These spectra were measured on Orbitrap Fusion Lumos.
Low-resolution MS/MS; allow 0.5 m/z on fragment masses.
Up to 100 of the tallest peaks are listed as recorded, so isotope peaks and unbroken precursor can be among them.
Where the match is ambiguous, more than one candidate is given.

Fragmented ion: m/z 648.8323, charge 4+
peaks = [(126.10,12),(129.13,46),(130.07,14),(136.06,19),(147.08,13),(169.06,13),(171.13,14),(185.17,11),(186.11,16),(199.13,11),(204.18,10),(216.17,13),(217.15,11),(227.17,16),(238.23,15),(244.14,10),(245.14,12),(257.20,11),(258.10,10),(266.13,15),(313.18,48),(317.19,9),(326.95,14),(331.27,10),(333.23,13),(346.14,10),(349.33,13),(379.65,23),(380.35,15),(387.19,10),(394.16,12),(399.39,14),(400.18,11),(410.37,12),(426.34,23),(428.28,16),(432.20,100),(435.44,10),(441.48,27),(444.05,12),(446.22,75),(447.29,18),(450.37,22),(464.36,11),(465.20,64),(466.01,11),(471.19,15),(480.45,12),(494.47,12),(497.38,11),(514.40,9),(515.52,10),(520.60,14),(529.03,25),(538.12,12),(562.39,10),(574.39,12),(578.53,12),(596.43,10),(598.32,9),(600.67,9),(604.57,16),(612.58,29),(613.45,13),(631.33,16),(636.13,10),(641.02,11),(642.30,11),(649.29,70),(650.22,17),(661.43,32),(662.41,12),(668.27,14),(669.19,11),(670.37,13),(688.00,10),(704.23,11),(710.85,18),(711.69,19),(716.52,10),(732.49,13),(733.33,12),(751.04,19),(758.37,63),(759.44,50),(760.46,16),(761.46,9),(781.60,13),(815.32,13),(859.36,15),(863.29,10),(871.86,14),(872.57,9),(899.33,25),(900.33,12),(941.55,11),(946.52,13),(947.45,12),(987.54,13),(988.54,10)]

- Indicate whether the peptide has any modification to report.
  Yes, report phosphorylation on S11.

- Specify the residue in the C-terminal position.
  It is lysine (K).

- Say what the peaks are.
  y1-H2O or b2++	129.13
y1	147.08
b2	257.20
y3	349.33
y4	446.22
y4 isotope	447.29
b8++	494.47
b4	514.40
y5	574.39
b5	642.30
y6	661.43
y6 isotope	662.41
y7	758.37
y8	859.36
y9	946.52
b8	987.54
b8 isotope	988.54

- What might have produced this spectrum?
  {"KKEQKPFTPAS[Phospho]PVQSTPSKPSDK": 0.95}

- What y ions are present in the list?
  y1, y3, y4, y5, y6, y7, y8 and y9.

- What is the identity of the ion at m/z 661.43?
  The peak at m/z 661.43 belongs to y6, i.e. the last 6 residues (SKPSDK), charge 1+.